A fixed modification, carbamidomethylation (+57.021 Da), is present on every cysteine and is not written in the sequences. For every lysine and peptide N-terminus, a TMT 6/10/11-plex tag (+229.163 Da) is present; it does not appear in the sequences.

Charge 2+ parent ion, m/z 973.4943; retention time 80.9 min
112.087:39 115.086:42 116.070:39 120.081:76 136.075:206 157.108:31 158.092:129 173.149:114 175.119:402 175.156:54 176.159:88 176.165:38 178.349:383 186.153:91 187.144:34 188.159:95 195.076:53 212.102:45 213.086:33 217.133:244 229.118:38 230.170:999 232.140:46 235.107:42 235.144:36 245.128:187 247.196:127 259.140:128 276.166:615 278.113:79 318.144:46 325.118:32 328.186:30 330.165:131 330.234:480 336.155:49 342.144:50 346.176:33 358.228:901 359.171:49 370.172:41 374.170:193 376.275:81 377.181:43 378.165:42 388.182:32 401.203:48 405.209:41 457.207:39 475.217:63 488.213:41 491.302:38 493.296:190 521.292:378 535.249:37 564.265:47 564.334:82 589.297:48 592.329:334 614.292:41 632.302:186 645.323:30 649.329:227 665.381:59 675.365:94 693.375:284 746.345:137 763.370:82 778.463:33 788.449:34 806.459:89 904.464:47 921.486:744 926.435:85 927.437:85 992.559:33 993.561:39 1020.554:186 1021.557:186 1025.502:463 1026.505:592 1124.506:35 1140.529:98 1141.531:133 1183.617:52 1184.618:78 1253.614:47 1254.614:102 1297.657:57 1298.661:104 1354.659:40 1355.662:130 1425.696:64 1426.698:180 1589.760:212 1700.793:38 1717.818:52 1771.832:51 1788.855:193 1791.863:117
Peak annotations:
ion	m/z
imm. R-17	112.09
imm. F	120.08
imm. Y	136.08
y1-18	157.11
y1-17	158.09
y1	175.12
int. NP	212.10
int. PF-28	217.13
int. LD	229.12
tag ion	230.17
int. YA	235.11
int. PF	245.13
y2-17	259.14
y2	276.17
int. YN	278.11
int. YAT-18	318.14
int. LDV	328.19
int. TLD	330.17
a1	330.23
int. YAT	336.16
b1	358.23
int. NPF	359.17
int. PFE	374.17
int. VYN	377.18
int. DVY	378.17
y3-17	388.18
int. ATLD	401.20
y3	405.21
int. PFET	475.22
int. NPFE	488.21
a2	493.30
b2	521.29
y4-17	535.25
a3	564.33
b3	592.33
y5-17	632.30
y5	649.33
a4	665.38
b4-18	675.37
b4	693.38
y6-17	746.35
y6	763.37
a5	778.46
b5-18	788.45
b5	806.46
b6-17	904.46
b6	921.49
y7	926.44
y7+i	927.44
a7	992.56
a7+i	993.56
b7	1020.55
b7+i	1021.56
y8	1025.50
y8+i	1026.51
y9	1140.53
y9+i	1141.53
b8	1183.62
y10	1253.61
b9	1297.66
y11	1354.66
y12	1425.70
What it could be:
  QYATLDVYNPFETR	confident
Chemical formula: C86[13C]4H133N20[15N]O27 | Precursor error: -2.3 ppm | Bonds covered: 12 of 13 | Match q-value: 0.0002 | Protein match: Secretory carrier-associated membrane protein 3 (SCAMP3, O14828) | Species: Homo sapiens | Stretches of unproven order: P10-F11

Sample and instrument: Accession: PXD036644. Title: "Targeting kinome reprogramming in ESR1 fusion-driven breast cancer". Organisms in this study: Homo sapiens and Mus musculus. The protease used was trypsin. Mass spectrometer LTQ Orbitrap, fragmentation HCD.